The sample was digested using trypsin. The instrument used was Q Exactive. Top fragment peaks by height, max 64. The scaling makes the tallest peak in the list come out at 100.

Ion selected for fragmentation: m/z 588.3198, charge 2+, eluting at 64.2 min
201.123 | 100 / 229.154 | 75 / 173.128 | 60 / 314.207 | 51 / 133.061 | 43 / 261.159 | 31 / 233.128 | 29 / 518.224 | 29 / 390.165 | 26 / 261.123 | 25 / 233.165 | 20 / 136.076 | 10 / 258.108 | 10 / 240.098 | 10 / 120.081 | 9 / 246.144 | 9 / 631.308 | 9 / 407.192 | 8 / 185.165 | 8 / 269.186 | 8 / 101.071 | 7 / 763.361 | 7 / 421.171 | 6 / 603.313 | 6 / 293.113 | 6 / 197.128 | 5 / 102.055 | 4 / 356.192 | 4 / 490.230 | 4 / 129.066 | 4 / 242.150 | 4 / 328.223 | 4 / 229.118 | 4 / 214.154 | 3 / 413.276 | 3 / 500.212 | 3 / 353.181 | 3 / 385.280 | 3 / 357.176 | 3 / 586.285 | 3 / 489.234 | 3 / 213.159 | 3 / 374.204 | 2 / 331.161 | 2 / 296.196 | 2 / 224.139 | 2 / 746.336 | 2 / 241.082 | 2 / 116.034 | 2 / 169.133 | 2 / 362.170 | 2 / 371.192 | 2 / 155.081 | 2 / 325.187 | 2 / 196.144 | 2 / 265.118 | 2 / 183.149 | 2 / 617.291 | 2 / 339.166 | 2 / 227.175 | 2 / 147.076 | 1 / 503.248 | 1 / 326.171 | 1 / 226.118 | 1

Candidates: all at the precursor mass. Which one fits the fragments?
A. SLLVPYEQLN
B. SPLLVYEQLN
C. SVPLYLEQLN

Candidate A: SLLVPYEQLN. Matched b and y ions by option: 8 for A, 4 for B and 4 for C.

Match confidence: 99%
Identified fragments:
ion	m/z
imm. Q	101.07
imm. E	102.06
y1-NH3	116.03
y1	133.06
imm. Y	136.08
int VP-CO	169.13
a2	173.13
int LV-CO	185.17
int VP	197.13
b2	201.12
int LV	213.16
int QL-CO	214.15
int LL	227.18
y2-NH3	229.12
int PY-CO	233.13
int EQ-H2O	240.10
int QL	242.15
y2	246.14
int EQ	258.11
int PY	261.12
int YE-CO	265.12
int YE	293.11
b3-H2O	296.20
b3	314.21
int EQL-H2O	353.18
y3-H2O	356.19
y3-NH3	357.18
int EQL	371.19
y3	374.20
a4	385.28
int PYE	390.17
b4	413.28
int YEQ	421.17
int VPYE	489.23
y4	503.25
int PYEQ	518.22
int PYEQL	631.31
y6-NH3	746.34
y6	763.36